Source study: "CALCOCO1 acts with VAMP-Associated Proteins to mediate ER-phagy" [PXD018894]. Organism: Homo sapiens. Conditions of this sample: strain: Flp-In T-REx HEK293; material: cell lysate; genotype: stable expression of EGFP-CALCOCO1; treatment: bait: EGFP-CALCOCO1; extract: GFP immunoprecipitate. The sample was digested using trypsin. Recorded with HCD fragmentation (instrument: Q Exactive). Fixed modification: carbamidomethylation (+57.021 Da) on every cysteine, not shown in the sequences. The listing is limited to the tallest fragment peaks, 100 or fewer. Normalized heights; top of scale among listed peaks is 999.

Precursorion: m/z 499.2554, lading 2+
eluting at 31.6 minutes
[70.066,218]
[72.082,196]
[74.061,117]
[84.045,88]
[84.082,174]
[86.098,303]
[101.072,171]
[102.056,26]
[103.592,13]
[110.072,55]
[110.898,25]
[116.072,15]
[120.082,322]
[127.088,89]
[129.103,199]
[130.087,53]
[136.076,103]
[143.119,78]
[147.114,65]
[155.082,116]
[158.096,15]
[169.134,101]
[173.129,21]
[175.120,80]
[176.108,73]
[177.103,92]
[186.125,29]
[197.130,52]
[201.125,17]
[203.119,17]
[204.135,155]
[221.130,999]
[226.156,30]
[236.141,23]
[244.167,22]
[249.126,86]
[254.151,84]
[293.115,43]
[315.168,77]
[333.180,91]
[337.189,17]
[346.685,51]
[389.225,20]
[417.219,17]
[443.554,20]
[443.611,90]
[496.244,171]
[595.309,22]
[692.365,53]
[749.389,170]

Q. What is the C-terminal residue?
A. Lysine (K)

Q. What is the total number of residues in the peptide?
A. 9 amino acid residues.

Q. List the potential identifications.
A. TFGPVYEGK
ID confidence: near certain

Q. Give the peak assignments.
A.
* 221.130 = a2
* 120.082 = F immonium
* 70.066 = P immonium
* 129.103 = y1-H2O
* 72.082 = V immonium
* 84.082 = K-NH3 immonium
* 496.244 = y4
* 749.389 = y7
* 204.135 = y2
* 74.061 = a1
* 155.082 = int GP
* 136.076 = Y immonium
* 169.134 = int PV-CO
* 333.180 = y3
* 127.088 = int GP-CO
* 84.045 = E-H2O immonium
* 249.126 = b2
* 254.151 = int GPV
* 315.168 = y3-H2O
* 147.114 = y1
* 130.087 = y1-NH3
* 692.365 = y6
* 197.130 = int PV
* 346.685 = y6(2+)
* 293.115 = int YE
* 186.125 = y2-H2O
* 102.056 = E immonium
* 595.309 = y5
* 417.219 = int GPVY